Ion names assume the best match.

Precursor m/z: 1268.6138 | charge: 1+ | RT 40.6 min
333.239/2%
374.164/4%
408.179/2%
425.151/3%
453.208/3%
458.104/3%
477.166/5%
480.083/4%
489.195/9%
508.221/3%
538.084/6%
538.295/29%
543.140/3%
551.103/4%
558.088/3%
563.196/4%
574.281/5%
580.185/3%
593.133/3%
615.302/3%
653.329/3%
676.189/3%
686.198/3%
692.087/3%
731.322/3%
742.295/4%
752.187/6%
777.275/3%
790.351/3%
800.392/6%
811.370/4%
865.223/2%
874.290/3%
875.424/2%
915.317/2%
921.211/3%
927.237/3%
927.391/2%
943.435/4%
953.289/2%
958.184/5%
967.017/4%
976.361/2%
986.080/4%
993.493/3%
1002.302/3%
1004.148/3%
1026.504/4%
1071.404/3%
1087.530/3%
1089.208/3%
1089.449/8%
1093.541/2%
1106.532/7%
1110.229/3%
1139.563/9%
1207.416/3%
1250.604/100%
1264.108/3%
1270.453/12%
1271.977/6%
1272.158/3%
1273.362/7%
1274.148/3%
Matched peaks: 374.164 [internal PEF], 489.195 [internal PEFD], 538.295 [y4], 653.329 [y5], 731.322 [b6], 800.392 [y6], 1026.504 [y8], 1087.530 [b9], 1139.563 [y9], 1250.604 [p-H2O]
Candidate peptides:
  EIPEFDLSRY: 0.99
Modified residues: none; Calculated monoisotopic mass: 1267.6085 Da; Mass error: -1.5 ppm; Explained intensity: 46%; Source protein: Prostacyclin synthase (PTGIS, Q16647); Position in protein: 472-481; Measured neutral mass: 1267.607 Da; Residues whose order the peaks leave open: P3-E4, L7-R9

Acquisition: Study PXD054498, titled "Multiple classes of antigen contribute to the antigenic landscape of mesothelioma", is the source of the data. The sample was prepared from Homo sapiens. Sample conditions: material: pleural effusion cells; clinical group: epithelioid malignant pleural mesothelioma; extract: HLA class I peptides (W6/32 immunoprecipitation). Digestion enzyme: none used. The spectra were recorded on Bruker Daltonics timsTOF series.